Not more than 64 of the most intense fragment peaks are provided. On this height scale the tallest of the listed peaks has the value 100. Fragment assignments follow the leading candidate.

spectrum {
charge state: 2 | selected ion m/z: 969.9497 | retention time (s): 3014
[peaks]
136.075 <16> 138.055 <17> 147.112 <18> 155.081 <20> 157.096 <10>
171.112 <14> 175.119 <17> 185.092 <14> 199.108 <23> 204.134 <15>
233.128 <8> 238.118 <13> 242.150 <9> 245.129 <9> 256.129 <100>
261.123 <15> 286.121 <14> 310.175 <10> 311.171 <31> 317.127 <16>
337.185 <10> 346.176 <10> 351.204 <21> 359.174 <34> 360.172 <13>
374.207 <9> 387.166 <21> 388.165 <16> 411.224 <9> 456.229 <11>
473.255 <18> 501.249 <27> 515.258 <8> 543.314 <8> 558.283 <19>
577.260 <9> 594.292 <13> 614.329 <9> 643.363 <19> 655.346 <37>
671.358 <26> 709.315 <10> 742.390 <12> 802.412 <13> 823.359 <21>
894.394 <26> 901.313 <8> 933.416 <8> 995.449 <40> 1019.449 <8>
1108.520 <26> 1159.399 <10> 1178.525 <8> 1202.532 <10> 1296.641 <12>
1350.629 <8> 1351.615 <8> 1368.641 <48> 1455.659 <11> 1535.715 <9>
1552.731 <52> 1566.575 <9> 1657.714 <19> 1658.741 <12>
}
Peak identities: 147.112 = y(1), 204.134 = y(2), 351.204 = y(3), 594.292 = y(5), 709.315 = y(6), 823.359 = y(7), 894.394 = y(8), 995.449 = y(9), 1108.520 = y(10), 1368.641 = y(12), 1455.659 = y(13), 1552.731 = y(14), 199.108 = b(2), 256.129 = b(3), 387.166 = b(4), 577.260 = y(5)-NH3, 1350.629 = y(12)-H2O, 1351.615 = y(12)-NH3, 1535.715 = y(14)-NH3, 238.118 = b(3)-H2O, 171.112 = a(2), 359.174 = a(4), 155.081 = int PG, 157.096 = int PS-CO, 185.092 = int PS, 233.128 = int PY-CO, 261.123 = int PY, 286.121 = int PGM, 374.207 = int PYL, 136.075 = imm Y
Top candidate: TPGMPSPYLTANDQDFGK, confident
Modifications: none
Molecular formula: C85H127N21O29S
Error: +1.0 ppm
Cleavages seen: 14 of 17
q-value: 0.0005
Peptide ends: one end was not made by the enzyme

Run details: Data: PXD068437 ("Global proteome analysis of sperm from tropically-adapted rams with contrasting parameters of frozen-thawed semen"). The sample comes from Ovis aries. Sample details: strain: hair sheep. The digest was prepared with trypsin. Measured on Q Exactive Plus.